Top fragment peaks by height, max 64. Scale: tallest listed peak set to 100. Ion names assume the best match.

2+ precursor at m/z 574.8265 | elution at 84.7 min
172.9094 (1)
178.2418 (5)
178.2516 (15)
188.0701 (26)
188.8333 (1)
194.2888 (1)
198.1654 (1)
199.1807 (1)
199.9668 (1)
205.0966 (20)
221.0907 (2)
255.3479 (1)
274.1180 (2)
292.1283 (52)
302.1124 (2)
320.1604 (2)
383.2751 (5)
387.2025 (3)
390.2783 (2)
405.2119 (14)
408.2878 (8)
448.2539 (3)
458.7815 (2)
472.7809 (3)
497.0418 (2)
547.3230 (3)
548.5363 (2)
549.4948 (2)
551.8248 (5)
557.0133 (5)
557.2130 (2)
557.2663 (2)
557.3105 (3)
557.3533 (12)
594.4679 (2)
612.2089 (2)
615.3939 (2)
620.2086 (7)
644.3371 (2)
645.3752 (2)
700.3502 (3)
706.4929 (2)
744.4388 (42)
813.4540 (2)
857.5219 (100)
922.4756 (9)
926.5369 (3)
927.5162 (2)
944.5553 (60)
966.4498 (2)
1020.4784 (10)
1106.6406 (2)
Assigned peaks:
205.0966	y1
292.1283	y2
405.2119	y3
922.4756	y7
383.2751	b3
645.3752	b5
744.4388	b6
857.5219	b7
944.5553	b8
472.7809	b8^2
274.1180	y2-H2O
387.2025	y3-H2O
926.5369	b8-H2O
199.1807	a2
What it could be:
#1 IIRDFVLSW (confidence 99%)
Modifications: none; Elemental formula: C56H85N13O13; Calculated mass: 1147.6390 Da; Intensity explained: 68%; Cleavages seen: 6 of 8; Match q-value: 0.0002; Protein: Sorting nexin-19 (SNX19, Q92543); Observed mass: 1147.638 Da; Residues whose order the peaks leave open: D4-F5

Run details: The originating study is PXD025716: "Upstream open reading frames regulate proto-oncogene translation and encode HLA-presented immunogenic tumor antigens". Sample from Homo sapiens. Recorded for this sample: material: CD34-enriched hematopoietic progenitor cells from mobilized blood; clinical group: benign (no hematological malignancy); extract: HLA class I peptides (W6/32 immunoaffinity); method: nano-LC-MS/MS, Orbitrap Fusion Lumos, CID, positive. No protease was added before measurement. Fragmentation mode: CID.